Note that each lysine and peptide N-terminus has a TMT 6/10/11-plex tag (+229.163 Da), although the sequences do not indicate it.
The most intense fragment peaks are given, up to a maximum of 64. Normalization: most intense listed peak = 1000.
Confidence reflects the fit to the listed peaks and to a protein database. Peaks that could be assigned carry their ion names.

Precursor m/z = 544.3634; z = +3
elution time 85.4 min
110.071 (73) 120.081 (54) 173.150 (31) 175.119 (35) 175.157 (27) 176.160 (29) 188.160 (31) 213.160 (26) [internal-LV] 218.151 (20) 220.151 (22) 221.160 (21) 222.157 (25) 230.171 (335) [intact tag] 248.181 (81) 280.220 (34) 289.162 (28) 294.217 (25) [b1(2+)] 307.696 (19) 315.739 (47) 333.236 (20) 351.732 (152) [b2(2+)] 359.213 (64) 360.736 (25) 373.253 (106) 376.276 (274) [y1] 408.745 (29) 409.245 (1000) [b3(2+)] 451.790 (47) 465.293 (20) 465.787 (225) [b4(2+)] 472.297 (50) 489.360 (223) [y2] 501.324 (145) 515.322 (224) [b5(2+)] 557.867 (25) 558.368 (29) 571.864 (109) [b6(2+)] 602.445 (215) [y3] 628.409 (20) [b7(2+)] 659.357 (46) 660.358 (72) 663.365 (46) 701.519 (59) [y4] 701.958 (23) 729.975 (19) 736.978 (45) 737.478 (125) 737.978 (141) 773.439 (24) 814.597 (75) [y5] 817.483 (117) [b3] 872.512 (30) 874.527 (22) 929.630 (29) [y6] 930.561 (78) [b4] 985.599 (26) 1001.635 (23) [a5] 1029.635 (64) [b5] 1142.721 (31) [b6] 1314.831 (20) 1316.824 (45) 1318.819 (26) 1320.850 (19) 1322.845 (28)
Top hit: KDDLVLLK 0.99
Modifications: only the fixed ones; Molecular formula: C67[13C]12H138N13[15N]3O19; Mass error: +2.8 ppm; Explained intensity: 64%; Cleavages seen: 7 of 7; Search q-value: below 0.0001; From protein: Syntaxin-17 (STX17, P56962); Position in protein: 81-88; Taxon: Homo sapiens; Precursor neutral mass: 1630.068 Da

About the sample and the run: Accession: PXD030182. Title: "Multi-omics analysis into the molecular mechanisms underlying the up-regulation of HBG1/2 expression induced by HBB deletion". The sample derives from Homo sapiens. The sample: strain: HUDEP2; material: cells; mixed conditions: wild type and HBB knockout. Enzyme: trypsin. Fragmentation by HCD; spectra measured on LTQ Orbitrap.